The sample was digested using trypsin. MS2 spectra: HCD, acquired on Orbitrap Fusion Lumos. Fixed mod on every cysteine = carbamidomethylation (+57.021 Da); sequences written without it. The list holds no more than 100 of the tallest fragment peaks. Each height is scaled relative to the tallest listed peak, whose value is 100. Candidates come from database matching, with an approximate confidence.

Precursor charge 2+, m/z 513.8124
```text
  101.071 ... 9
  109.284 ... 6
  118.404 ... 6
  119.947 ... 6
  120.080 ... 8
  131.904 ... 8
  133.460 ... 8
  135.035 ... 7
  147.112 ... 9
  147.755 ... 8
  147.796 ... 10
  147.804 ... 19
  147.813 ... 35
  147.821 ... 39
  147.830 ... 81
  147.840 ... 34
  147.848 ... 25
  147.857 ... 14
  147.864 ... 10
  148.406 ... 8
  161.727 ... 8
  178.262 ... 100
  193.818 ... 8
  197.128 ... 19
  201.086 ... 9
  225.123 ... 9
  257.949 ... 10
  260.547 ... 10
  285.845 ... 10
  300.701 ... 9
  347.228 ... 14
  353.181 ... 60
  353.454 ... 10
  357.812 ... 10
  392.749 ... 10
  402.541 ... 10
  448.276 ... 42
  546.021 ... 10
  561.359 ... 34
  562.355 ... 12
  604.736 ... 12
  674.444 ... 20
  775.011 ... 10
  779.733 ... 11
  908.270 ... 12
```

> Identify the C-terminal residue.
The residue is lysine (K).

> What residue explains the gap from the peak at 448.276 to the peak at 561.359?
A residue mass of 113.084, that of leucine or isoleucine (L/I), matches the observed gap of 113.083.

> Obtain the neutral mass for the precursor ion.
1025.610 Da, calculated as (m/z − 1.00728) × 2.

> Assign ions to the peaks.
{"y1 +K": 147.112, "y3 +SL": 347.228, "y4 +T": 448.276, "y5 +I": 561.359, "y6 +L": 674.444, "b2 +[Gln->pyro-Glu]-QL": 225.123, "b3 +Q": 353.181, "y7-H2O^2+": 392.749, "a2": 197.128, "Q immonium": 101.071}

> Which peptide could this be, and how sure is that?
[Gln->pyro-Glu]-QLQLITSLK
Reliability: very high

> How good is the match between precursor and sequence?
From the calculated m/z, 513.8133, an error of -1.8 ppm follows.

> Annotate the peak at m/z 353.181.
The ion observed at m/z 353.181 is b3. It represents the first 3 residues (QLQ), charge 1+.

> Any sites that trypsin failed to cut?
None.

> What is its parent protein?
Shootin-1 (SHTN1, A0A096NTV1, Papio anubis), residues 9 to 17.